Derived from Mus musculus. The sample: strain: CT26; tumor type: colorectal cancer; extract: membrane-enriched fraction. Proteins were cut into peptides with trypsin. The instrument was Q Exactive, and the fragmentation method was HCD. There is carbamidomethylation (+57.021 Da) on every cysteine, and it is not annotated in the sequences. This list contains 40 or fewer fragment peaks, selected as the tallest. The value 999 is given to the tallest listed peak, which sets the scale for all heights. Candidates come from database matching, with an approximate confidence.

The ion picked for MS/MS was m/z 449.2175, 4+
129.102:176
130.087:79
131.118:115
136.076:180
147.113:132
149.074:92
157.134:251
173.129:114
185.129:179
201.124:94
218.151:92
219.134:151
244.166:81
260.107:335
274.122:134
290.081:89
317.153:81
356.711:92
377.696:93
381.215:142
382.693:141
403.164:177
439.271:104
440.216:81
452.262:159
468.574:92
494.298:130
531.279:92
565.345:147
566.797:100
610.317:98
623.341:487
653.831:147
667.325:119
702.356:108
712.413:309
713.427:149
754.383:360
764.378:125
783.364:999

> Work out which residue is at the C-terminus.
K, that is, lysine.

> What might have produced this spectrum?
1. MQMPSSAGLHPTGHQSK, probability 99%

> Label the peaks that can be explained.
754.383 (y7) | 260.107 (b2) | 403.164 (int(MPSS)) | 129.102 (y1-H2O) | 653.831 (y13++) | 147.113 (y1) | 702.356 (y14++) | 566.797 (y11++) | 610.317 (y12++) | 377.696 (y7++) | 531.279 (y10++) | 468.574 (y14+++) | 130.087 (y1-NH3)

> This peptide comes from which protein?
Ribosome biogenesis regulatory protein homolog (Rrs1, Q9CYH6), residues 199 to 215.

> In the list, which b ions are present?
b2.

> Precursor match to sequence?
+3.4 ppm, based on a calculated m/z of 449.2160.